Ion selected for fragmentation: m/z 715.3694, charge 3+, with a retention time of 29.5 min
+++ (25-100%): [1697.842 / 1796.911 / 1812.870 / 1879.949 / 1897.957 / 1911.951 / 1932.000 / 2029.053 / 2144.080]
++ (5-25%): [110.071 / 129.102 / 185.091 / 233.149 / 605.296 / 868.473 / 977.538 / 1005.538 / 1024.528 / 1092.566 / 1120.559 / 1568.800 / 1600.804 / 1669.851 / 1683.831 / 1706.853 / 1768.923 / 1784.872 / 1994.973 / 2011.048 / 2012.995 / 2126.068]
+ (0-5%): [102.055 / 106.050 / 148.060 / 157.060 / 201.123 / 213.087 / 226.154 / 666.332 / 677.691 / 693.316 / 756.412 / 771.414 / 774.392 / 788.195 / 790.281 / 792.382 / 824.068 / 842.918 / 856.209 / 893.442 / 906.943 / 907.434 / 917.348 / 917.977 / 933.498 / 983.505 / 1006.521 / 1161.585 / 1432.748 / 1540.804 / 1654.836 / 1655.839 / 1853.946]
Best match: DPPKAHVTHHPISEHEVTL - 99%
Mods: none | Molecular formula: C95H146N28O29 | Calculated monoisotopic mass: 2143.0811 Da | Precursor error: +2.5 ppm | Cleavages seen: 10 of 18 | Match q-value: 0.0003 | Residues whose order the peaks leave open: A5-H9, P11-H15
Peak assignments: 102.055 (imm E), 110.071 (imm H), 185.091 (a2), 213.087 (b2), 233.149 (y2), 693.316 (int PISEHE), 906.943 (b16^2+), 917.977 (y16^2+), 983.505 (b9), 1006.521 (y9-H2O), 1024.528 (y9), 1092.566 (a10), 1120.559 (b10), 1161.585 (y10), 1655.839 (a15), 1683.831 (b15), 1706.853 (y15), 1784.872 (a16), 1812.870 (b16), 1911.951 (b17), 1932.000 (y17), 1994.973 (b18-H2O), 2011.048 (y18-H2O), 2012.995 (b18), 2029.053 (y18), 2144.080 (prec)

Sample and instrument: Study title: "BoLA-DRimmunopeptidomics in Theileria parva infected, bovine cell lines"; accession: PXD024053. The analysed material came from Bos taurus. These peptides were analyzed without prior protease digestion.